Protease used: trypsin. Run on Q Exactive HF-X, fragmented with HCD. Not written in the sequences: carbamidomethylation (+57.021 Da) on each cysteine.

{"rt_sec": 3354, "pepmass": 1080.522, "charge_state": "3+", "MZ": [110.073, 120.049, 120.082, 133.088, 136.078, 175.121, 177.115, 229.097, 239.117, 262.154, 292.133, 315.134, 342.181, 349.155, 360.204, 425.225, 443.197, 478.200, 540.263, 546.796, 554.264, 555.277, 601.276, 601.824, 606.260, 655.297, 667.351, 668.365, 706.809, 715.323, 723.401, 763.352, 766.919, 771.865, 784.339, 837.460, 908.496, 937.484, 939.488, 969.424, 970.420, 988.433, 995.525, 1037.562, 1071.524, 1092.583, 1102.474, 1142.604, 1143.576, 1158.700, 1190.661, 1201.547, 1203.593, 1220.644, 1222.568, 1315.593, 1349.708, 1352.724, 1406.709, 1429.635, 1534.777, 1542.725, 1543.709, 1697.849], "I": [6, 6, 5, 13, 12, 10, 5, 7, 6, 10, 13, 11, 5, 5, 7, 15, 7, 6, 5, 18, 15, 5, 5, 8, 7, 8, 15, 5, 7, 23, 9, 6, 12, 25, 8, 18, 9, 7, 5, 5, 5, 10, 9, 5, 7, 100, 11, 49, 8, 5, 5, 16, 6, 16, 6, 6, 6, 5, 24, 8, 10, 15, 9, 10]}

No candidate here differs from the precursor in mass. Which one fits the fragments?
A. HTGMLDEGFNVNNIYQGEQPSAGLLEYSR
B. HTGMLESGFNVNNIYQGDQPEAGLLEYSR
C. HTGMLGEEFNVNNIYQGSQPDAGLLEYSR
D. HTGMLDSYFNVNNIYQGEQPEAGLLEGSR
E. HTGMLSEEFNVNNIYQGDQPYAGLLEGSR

Chosen: A (HTGMLDEGFNVNNIYQGEQPSAGLLEYSR). b and y ions that find a matching peak: 25 for A, 8 for B, 8 for C, 5 for D and 5 for E.

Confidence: very high
Identified fragments: 175.121 = y1; 262.154 = y2; 425.225 = y3; 554.264 = y4; 667.351 = y5; 837.460 = y7; 908.496 = y8; 995.525 = y9; 1092.583 = y10; 546.796 = y10++; 1220.644 = y11; 1406.709 = y13; 1534.777 = y14; 1697.849 = y15; 239.117 = b2; 540.263 = b5; 655.297 = b6; 784.339 = b7; 988.433 = b9; 1102.474 = b10; 1201.547 = b11; 601.276 = b11++; 1315.593 = b12; 1429.635 = b13; 715.323 = b13++; 1542.725 = b14; 771.865 = b14++; 601.824 = y11-H2O++; 970.420 = b9-H2O; 706.809 = b13-NH3++; 763.352 = b14-NH3++; 229.097 = NN internal; 292.133 = YQ internal; 315.134 = QGE internal; 342.181 = NNI internal; 349.155 = YQG internal; 443.197 = QGEQ internal; 478.200 = YQGE internal; 110.073 = imm H; 120.082 = imm F; 136.078 = imm Y